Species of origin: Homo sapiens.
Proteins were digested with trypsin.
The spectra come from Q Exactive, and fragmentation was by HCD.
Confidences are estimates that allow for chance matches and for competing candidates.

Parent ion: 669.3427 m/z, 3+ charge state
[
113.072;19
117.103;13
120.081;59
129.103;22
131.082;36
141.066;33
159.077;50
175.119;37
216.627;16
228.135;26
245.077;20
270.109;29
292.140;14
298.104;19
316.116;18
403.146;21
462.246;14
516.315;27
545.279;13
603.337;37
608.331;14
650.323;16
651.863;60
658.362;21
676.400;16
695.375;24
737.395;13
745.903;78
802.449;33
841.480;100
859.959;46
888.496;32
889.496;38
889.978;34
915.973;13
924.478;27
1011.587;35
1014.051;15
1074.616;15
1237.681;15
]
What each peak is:
175.119 → y1 +R
516.315 → y4 +LLD
841.480 → y7 +PLD
1011.587 → y9 +GI
603.337 → y10(2+) +H[Carbamidomethyl]
651.863 → y11(2+) +P
695.375 → y12(2+) +S
745.903 → y13(2+) +T
802.449 → y14(2+) +I
859.959 → y15(2+) +D
924.478 → y16(2+) +E
159.077 → b2 +GT
403.146 → b4 +ED
737.395 → y13-NH3(2+)
915.973 → y16-NH3(2+)
141.066 → b2-H2O
270.109 → b3-H2O
131.082 → a2
245.077 → ED internal
292.140 → PH[Carbamidomethyl] internal
462.246 → PH[Carbamidomethyl]GI internal
Possible sequences:
1) GTEDITSPH[Carbamidomethyl]GIPLDLLDR (confidence 40%)
Measured neutral mass: 2005.006 Da